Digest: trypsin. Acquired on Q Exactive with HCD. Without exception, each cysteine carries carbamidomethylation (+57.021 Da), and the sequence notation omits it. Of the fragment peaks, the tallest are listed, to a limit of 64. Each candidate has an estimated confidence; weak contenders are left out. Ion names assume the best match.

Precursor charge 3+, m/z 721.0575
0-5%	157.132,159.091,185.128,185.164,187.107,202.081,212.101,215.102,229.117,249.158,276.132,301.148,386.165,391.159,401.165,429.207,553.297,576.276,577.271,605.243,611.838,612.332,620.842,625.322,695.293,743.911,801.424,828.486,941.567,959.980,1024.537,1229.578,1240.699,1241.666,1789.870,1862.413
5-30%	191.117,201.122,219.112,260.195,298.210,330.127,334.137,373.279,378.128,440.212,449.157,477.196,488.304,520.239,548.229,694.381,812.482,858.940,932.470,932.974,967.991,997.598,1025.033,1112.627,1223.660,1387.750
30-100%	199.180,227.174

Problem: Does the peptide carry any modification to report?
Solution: No reportable modification.

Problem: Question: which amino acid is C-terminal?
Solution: Lysine, written K.

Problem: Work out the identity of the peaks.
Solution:
260.195: y2
373.279: y3
488.304: y4
812.482: y7
997.598: y9
1112.627: y10
620.842: y11++
1387.750: y12
694.381: y12++
743.911: y13++
801.424: y14++
858.940: y15++
932.470: y16++
967.991: y17++
1024.537: y18++
227.174: b2
298.210: b3
1223.660: y11-NH3
611.838: y11-H2O++
612.332: y11-NH3++
199.180: a2
157.132: internal LA-CO
185.128: internal LA
187.107: internal DV-CO
191.117: internal AF-CO
201.122: internal ID-CO
212.101: internal PN
215.102: internal DV
219.112: internal AF
229.117: internal ID
276.132: internal FQ
301.148: internal DGK
330.127: internal DDV
334.137: internal AFD
378.128: internal FDD
391.159: internal FQD
429.207: internal QDGK
440.212: internal PNID
477.196: internal FDDV
553.297: internal PNIDI
932.974: y16++ isotope

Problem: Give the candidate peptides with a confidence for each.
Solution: ILAFDDVFQDGKPNIDILK
Chance of being right: 99%

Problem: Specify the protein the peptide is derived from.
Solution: Serine/threonine-protein phosphatase (TRIADDRAFT_24726, B3RW45, Trichoplax adhaerens), residues 8 to 26.

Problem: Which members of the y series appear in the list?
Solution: y2, y3, y4, y7, y9, y10, y11, y12, y13, y14, y15, y16, y17 and y18.